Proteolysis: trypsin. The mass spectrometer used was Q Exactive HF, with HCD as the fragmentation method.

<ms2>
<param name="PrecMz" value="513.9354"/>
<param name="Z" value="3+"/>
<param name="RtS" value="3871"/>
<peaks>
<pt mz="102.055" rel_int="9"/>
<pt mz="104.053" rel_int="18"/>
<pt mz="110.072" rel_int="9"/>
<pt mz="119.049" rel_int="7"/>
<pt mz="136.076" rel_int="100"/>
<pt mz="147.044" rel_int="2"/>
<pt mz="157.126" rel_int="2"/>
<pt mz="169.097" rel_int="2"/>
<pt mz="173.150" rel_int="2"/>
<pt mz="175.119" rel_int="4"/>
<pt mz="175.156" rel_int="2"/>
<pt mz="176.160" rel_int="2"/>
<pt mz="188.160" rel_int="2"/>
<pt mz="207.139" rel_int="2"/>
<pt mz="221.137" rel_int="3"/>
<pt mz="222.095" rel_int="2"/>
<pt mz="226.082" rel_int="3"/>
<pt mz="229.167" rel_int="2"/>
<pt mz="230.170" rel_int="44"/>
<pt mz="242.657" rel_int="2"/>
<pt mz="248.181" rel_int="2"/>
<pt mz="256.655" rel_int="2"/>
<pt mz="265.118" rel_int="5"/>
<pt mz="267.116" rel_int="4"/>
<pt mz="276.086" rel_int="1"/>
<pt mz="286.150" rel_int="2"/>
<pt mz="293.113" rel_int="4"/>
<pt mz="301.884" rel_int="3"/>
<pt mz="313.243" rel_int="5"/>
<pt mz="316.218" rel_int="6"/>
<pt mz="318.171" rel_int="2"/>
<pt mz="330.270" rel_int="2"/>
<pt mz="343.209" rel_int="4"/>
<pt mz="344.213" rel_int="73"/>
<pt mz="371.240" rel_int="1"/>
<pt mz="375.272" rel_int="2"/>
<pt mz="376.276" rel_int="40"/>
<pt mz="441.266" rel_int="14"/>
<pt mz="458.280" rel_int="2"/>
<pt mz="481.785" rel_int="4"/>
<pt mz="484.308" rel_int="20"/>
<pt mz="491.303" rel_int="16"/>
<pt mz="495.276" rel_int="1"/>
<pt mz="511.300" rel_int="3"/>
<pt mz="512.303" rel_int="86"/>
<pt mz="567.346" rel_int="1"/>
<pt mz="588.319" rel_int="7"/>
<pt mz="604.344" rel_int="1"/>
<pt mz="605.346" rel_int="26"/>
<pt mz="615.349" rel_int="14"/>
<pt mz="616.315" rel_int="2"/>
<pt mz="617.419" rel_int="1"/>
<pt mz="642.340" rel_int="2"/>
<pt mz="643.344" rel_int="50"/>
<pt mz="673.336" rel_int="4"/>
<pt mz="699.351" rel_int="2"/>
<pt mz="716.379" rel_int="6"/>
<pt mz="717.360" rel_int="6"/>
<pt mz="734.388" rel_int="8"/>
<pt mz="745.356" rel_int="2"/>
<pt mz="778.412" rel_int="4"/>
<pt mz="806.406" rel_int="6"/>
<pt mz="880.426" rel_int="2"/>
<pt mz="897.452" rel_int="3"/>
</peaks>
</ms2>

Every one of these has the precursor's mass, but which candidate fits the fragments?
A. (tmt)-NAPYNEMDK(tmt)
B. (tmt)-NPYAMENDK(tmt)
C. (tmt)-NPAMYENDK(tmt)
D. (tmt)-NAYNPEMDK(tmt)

Candidate C: (tmt)-NPAMYENDK(tmt).

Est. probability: 99%
Annotated peaks: imm(E) 102.055, imm(M) 104.053, imm(Y) 136.076, internal-PA 169.097, tag ion 230.170, internal-YE-CO 265.118, internal-YE 293.113, a1 316.218, b1 344.213, y1 376.276, b2 441.266, a3 484.308, y2 491.303, b3-NH3 495.276, b3 512.303, y3-NH3 588.319, y3 605.346, a4 615.349, b4 643.344, y4-H2O 716.379, y4-NH3 717.360, y4 734.388, a5 778.412, b5 806.406, y5-NH3 880.426, y5 897.452